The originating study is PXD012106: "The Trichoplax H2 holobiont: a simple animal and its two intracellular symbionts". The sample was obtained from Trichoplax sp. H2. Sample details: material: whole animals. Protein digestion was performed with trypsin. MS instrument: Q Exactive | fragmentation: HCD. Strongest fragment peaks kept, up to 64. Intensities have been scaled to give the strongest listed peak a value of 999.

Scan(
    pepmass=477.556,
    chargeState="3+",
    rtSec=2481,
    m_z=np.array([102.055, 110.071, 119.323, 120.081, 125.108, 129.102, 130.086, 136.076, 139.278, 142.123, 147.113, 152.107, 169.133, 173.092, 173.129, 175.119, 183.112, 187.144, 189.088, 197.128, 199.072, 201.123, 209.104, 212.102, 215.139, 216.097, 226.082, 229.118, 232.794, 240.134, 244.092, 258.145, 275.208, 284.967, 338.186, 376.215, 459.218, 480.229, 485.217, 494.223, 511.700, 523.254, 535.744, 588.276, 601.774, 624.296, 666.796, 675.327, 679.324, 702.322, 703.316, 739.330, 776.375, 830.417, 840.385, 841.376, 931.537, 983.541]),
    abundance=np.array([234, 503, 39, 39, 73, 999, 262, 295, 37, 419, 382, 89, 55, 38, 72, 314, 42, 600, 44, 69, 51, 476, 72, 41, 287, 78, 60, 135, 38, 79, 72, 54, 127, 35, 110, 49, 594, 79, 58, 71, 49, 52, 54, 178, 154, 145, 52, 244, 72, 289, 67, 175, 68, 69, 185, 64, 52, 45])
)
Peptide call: VENEEKNSYYR
Probability: 0.99
Runners-up: none
Modifications: none; Formula: C61H91N17O23; Backbone bonds with an ion: 7 of 10; Protein match: Splicing factor 3B subunit 1 (TRIADDRAFT_54034, B3RQX5); Position in protein: 1205-1215; Order not shown by the fragments: V1-E2, N3-E4, S8-Y9
Peaks accounted for: 459.218 EKNS internal, 201.123 a2, 175.119 y1, 136.076 imm. Y, 702.322 y5, 102.055 imm. E, 588.276 y4, 601.774 y9 2+, 229.118 b2, 338.186 y2, 480.229 y7 2+, 830.417 y6, 535.744 y8-H2O 2+